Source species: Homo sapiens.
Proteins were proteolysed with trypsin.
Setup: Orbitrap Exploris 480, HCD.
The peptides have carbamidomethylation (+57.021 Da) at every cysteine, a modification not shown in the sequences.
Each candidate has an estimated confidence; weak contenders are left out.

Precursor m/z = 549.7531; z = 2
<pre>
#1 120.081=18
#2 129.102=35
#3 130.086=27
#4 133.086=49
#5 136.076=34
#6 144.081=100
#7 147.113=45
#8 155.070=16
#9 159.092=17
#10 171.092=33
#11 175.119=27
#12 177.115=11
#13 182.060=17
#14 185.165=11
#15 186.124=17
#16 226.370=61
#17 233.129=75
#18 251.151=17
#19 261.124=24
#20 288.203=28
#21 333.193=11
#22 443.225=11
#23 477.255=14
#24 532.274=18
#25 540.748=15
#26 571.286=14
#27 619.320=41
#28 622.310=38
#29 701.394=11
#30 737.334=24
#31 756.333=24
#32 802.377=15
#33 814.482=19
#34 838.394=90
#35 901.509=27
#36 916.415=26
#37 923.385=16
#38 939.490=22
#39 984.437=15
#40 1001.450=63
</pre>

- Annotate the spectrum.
  175.119 -> y1 +R, 622.310 -> y4 +FHY, 737.334 -> y5 +D, 838.394 -> y6 +T, 1001.450 -> y7 +Y, 261.124 -> b2 +PY, 233.129 -> a2, 540.748 -> p-H2O²⁺, 120.081 -> Imm-F, 136.076 -> Imm-Y

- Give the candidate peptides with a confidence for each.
  PYTDFHYR
ID confidence: secure